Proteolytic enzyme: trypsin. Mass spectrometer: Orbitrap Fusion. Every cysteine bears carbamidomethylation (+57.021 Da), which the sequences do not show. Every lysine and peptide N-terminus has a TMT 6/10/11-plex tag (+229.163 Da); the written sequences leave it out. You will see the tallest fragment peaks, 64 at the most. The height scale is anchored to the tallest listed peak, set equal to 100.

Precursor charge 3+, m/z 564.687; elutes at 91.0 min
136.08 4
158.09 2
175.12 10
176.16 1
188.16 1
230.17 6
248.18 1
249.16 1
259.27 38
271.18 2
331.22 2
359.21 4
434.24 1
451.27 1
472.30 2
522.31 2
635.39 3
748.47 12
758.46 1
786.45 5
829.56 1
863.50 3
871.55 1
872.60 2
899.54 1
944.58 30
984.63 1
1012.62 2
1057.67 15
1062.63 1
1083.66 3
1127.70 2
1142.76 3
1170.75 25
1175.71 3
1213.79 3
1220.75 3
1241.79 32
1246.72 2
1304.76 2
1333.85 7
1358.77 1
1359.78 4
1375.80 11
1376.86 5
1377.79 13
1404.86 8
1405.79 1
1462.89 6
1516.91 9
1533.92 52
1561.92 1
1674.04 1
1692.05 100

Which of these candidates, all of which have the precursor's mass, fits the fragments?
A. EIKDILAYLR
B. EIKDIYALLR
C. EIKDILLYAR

The answer is A, EIKDILAYLR.

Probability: 99%
Identified fragments: 136.08 [imm Y], 158.09 [y1-NH3], 175.12 [y1], 230.17 [whole tag], 271.18 [y2-NH3], 331.22 [a1], 359.21 [b1], 434.24 [y3-NH3], 451.27 [y3], 472.30 [b2], 522.31 [y4], 635.39 [y5], 748.47 [y6], 829.56 [b3], 863.50 [y7], 944.58 [b4], 1057.67 [b5], 1142.76 [a6], 1170.75 [b6], 1213.79 [a7], 1241.79 [b7], 1333.85 [y9], 1376.86 [a8], 1404.86 [b8], 1692.05 [prec]